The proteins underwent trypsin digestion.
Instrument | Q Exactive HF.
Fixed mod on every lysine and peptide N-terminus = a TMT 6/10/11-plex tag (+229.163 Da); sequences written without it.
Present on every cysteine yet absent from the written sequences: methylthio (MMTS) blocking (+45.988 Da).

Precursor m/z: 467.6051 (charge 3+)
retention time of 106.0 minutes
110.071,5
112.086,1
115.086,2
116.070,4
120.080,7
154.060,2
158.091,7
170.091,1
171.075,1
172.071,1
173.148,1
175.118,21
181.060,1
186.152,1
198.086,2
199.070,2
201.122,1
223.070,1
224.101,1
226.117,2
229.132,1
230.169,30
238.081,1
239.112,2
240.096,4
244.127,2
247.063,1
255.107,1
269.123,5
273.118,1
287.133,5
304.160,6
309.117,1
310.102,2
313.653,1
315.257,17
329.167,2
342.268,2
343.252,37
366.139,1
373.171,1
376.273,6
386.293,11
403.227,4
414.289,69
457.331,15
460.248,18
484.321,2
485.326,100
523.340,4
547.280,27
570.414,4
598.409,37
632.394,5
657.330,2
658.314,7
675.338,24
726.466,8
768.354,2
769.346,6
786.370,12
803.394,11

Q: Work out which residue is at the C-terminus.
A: Arginine [R].

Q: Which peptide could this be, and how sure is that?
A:
1) LAAIQQSGVER (confident, 99%)

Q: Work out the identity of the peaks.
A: R-17 immonium (112.086), y1-17 (158.091), y1 (175.118), int(SGV-18) (226.117), cleaved tag (230.169), int(SGV) (244.127), int(QSG-18) (255.107), int(QSG) (273.118), y2-17 (287.133), y2 (304.160), a1 (315.257), y6-18^2+ (329.167), b1 (343.252), int(SGVE) (373.171), a2 (386.293), y3 (403.227), b2 (414.289), a3 (457.331), y4 (460.248), b3 (485.326), y5 (547.280), a4 (570.414), b4 (598.409), y6-18 (657.330), y6-17 (658.314), y6 (675.338), b5 (726.466), y7-17 (786.370), y7 (803.394)

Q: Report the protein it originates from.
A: Proteasome subunit beta type-6 (Psmb6, P28073, Rattus norvegicus), residues 209 to 219; number of other genes with the same peptide: 1.

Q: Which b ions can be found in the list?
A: b1, b2, b3, b4 and b5.

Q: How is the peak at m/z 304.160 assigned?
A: The identity of the m/z 304.160 peak is y2: the last 2 residues (ER), charge 1+.